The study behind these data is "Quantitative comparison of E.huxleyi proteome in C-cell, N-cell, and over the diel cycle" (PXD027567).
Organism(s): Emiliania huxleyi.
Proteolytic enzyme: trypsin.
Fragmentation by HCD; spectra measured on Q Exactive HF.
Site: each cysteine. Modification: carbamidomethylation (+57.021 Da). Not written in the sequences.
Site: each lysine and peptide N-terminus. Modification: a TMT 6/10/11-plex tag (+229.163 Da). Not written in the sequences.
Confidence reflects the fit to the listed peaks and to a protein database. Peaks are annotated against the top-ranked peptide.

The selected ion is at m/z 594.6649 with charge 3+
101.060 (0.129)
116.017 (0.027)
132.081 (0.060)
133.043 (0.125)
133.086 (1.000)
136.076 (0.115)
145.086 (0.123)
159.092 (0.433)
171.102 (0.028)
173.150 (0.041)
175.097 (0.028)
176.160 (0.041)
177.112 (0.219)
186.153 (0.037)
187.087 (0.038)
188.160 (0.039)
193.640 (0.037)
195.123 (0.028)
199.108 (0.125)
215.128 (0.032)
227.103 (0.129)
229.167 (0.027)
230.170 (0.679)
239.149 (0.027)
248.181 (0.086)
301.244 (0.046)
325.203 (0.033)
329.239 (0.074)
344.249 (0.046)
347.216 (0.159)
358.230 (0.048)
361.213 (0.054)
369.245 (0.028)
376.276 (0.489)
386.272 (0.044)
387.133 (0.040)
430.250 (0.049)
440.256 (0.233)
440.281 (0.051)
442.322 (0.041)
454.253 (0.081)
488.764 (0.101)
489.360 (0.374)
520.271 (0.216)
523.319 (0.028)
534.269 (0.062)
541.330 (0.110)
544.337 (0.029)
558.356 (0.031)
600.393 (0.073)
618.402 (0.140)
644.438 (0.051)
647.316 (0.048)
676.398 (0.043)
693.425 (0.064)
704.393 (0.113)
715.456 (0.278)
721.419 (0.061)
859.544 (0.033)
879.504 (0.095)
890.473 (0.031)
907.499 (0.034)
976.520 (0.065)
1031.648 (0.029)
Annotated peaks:
| m/z | ion |
|---|---|
| 376.276 | y1 +K |
| 489.360 | y2 +L |
| 618.402 | y3 +E |
| 715.456 | y4 +P |
| 358.230 | y4^2 |
| 386.272 | b1 +R |
| 193.640 | b1^2 |
| 558.356 | b3 +AT |
| 721.419 | b4 +Y |
| 361.213 | b4^2 |
| 907.499 | b5 +W |
| 454.253 | b5^2 |
| 534.269 | b6^2 +C |
| 647.316 | b8^2 +PE |
| 600.393 | y3-H2O |
| 440.281 | b2-NH3 |
| 541.330 | b3-NH3 |
| 704.393 | b4-NH3 |
| 890.473 | b5-NH3 |
| 693.425 | a4 |
| 879.504 | a5 |
| 387.133 | int(CPE) |
| 133.043 | Imm-C(cam) |
| 136.076 | Imm-Y |
| 159.092 | Imm-W |
| 230.170 | intact tag |
Candidates: {"RATYWCPELK": "near certain"}
PTMs: only the fixed ones; Chemical formula: C76[13C]8H130N18[15N]2O20S; Matched intensity: 51%; Measured neutral mass: 1780.973 Da